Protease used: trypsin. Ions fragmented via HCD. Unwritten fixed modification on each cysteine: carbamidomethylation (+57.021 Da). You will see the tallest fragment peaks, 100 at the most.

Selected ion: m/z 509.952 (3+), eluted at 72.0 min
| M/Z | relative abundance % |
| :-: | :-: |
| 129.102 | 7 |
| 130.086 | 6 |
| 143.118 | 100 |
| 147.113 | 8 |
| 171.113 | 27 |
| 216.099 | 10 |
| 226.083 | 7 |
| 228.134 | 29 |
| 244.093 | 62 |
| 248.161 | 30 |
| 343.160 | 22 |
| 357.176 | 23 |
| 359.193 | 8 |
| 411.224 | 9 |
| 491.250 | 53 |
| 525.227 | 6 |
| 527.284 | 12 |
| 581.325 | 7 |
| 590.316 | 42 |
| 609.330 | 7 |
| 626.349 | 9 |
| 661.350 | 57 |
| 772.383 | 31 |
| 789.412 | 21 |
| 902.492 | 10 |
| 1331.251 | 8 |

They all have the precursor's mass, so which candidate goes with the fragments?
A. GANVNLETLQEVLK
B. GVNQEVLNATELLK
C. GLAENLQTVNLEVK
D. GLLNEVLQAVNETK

D (GLLNEVLQAVNETK).

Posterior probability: 0.99
Ions assigned:
y1-H2O	129.10
y1-NH3	130.09
a2	143.12
y1	147.11
b2	171.11
int. NE-CO	216.10
int. NE-H2O	226.08
int. LN	228.13
int. NE	244.09
y2	248.16
int. NEV	343.16
int. LNE	357.18
y3-H2O	359.19
y4	491.25
b5	527.28
y5	590.32
b6-NH3	609.33
b6	626.35
y6	661.35
y7-NH3	772.38
y7	789.41
y8	902.49